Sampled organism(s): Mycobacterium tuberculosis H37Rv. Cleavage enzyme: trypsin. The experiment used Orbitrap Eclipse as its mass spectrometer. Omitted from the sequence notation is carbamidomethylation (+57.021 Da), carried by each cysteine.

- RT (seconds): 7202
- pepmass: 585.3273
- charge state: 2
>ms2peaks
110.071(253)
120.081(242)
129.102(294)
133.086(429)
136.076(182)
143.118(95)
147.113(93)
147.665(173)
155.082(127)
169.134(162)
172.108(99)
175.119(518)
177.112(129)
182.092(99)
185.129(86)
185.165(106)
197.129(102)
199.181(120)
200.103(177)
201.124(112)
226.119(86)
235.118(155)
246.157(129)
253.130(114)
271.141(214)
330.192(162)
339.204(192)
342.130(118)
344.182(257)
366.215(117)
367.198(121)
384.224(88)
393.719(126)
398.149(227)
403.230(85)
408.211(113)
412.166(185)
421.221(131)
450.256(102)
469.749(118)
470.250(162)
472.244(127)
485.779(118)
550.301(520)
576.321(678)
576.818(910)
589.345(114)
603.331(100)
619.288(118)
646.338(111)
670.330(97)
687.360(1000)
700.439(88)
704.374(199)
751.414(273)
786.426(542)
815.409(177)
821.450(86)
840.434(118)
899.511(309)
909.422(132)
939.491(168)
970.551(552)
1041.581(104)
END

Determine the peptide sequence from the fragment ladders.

Precursor (2+) at m/z 585.3273: neutral mass 1168.640 Da.

y series, reading in from the C-terminus, initial value water plus a proton (19.018):
y1 175.119: +156.101 = R
y3 403.230: +228.111 = a gap that could be D + L/I, or E + V, or M + P
y4 550.301: +147.071 = F
y5 687.360: +137.059 = H
y6 786.426: +99.066 = V
y7 899.511: +113.085 = L/I
y8 970.551: +71.040 = A
y9 1041.581: +71.030 = A
Step from the last y ion to MH+: 128.07 = Q

The b ions, taken from the N-terminus, build up from a proton (1.007):
b2 200.103: +199.096 = a gap that could be A + Q
b3 271.141: +71.038 = A
b4 384.224: +113.083 = L/I

That gives QAALVHF[228.111]R; these steps do not settle the rest. Each L may be isoleucine.

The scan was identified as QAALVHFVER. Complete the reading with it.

Gap 228.111 -> VE (228.111)
Total: 1168.635 Da calculated, 1168.640 Da from the precursor.

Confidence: 99%
Assignments: 687.360 [y5], 576.818 [p-NH3^2], 576.321 [p-H2O^2], 970.551 [y8], 786.426 [y6], 550.301 [y4], 175.119 [y1], 899.511 [y7], 344.182 [y5^2], 110.071 [immonium H], 120.081 [immonium F], 271.141 [b3], 200.103 [b2], 393.719 [y6^2], 367.198 [b4-NH3], 485.779 [y8^2], 366.215 [b4-H2O], 253.130 [b3-H2O], 1041.581 [y9], 450.256 [y7^2], 603.331 [b6-NH3], 172.108 [a2], 182.092 [b2-H2O], 670.330 [y5-NH3], 384.224 [b4], 185.129 [internal AL], 403.230 [y3]